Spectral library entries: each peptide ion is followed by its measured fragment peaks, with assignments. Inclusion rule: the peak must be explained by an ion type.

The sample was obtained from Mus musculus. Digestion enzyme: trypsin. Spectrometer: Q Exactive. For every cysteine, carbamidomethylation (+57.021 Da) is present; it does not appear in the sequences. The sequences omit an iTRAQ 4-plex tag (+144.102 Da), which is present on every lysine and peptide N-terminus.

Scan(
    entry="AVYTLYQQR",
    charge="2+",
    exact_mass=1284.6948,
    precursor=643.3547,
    masses=[136.076,145.108,158.092,175.119,188.151,197.128,215.139,216.146,286.151,287.220,303.177,315.215,414.208,431.235,450.283,478.279,561.316,579.325,594.300,707.384,808.431,971.496,1070.558],
    heights=[55,61,32,100,42,12,14,76,21,20,13,47,13,15,16,24,37,19,19,28,60,82,61],
    ann=["Imm-Y","intact tag","y1-NH3","y1","a1","int TL-H2O","int TL","b1","y2-NH3","a2","y2","b2","y3-NH3","y3","a3","b3","b4-H2O","b4","y4","y5","y6","y7","y8"]
)
Posterior probability: 99%